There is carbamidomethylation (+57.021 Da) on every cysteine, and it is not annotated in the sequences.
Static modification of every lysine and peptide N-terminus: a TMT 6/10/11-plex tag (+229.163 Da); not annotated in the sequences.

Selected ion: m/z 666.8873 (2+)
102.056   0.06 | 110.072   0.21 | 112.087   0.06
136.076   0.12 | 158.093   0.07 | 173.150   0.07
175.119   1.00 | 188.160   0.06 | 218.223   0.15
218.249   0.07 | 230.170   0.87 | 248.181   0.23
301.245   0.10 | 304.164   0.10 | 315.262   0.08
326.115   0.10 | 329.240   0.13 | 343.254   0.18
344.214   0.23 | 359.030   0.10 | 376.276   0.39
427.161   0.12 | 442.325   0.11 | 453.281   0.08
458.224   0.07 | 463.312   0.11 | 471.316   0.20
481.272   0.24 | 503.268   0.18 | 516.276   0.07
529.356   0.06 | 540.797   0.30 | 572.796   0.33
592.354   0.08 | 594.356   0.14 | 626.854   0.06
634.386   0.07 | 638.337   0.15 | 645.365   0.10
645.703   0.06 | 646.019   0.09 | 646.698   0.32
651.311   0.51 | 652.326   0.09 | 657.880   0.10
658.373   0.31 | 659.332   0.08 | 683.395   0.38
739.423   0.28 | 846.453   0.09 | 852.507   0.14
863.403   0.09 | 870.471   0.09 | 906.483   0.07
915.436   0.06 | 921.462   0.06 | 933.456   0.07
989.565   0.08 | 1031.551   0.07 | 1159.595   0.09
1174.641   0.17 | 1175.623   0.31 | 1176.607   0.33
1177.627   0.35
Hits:
  NHLFESK (0.99)
Formula: C55[13C]8H99N13[15N]2O16
Theoretical neutral mass: 1331.7603 Da
Backbone bonds with an ion: 6 of 6
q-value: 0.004
Measured neutral mass: 1331.760 Da
Termini: one end was not made by the enzyme
Peak identities: 102.06 is E immonium | 110.07 is H immonium | 230.17 is whole tag | 344.21 is b1 | 376.28 is y1 | 453.28 is a2 | 463.31 is y2 | 481.27 is b2 | 592.35 is y3 | 594.36 is b3 | 657.88 is p-H2O²⁺ | 658.37 is p-NH3²⁺ | 739.42 is y4 | 852.51 is y5 | 870.47 is b5 | 989.57 is y6

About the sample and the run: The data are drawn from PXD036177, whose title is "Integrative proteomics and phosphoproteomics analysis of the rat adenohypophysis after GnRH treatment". This one is from Rattus norvegicus. Conditions of this sample: material: adenohypophysis; multiplexed conditions: negative control and GnRH (gonadorelin) treated. Proteins were subjected to digestion with trypsin. Spectra were recorded on Q Exactive HF using HCD fragmentation.